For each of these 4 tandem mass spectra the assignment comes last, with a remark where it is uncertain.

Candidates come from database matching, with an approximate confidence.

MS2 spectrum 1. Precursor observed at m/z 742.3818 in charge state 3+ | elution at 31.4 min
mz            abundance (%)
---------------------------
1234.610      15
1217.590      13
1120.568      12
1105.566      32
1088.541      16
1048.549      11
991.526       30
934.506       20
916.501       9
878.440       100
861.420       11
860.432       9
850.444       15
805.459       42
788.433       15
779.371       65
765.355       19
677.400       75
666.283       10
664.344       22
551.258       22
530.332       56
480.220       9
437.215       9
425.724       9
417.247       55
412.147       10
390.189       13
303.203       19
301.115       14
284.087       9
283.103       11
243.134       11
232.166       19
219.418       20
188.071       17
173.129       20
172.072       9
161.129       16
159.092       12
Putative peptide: no confident match

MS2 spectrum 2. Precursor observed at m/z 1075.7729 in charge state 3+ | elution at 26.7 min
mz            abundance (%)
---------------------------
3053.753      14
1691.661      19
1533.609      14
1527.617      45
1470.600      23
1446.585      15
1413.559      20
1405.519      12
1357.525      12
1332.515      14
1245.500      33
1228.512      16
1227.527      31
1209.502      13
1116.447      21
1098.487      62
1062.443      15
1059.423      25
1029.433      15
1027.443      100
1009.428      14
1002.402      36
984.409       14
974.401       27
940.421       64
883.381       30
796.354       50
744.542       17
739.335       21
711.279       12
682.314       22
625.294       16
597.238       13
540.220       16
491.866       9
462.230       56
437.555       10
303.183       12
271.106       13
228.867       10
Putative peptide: not identified

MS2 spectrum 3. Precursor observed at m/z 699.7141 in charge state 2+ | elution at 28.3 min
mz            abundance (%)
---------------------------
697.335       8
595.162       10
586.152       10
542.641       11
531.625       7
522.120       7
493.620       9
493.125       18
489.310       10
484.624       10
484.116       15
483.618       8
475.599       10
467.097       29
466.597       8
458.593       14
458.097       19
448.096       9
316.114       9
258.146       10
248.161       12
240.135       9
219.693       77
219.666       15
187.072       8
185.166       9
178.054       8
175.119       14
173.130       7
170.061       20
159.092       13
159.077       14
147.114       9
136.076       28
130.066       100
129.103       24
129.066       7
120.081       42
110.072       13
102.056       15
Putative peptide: not identified

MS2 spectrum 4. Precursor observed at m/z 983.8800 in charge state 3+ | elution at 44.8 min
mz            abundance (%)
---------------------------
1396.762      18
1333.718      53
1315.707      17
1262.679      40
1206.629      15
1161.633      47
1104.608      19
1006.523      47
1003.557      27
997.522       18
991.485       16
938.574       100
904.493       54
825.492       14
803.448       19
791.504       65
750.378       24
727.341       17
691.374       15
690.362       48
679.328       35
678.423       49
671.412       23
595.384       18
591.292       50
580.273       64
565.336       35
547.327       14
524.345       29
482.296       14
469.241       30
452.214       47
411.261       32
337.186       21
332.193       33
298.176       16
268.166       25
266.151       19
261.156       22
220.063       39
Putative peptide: not identified

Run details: Taxonomy: Toxoplasma gondii RH. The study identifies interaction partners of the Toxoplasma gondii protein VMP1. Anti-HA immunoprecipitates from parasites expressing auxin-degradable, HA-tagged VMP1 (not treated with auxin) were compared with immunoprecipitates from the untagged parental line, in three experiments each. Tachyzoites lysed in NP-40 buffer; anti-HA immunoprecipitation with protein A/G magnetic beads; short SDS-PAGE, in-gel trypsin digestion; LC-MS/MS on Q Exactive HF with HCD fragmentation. The sample: strain: RH TIR1; material: tachyzoites grown in human foreskin fibroblasts; genotype: parental (RHTIR1); treatment: no auxin (IAA); time: 48 h post-infection; extract: anti-HA immunoprecipitate. The peptides result from digestion with trypsin. Peptides were fragmented with HCD and the spectra were recorded on Q Exactive HF.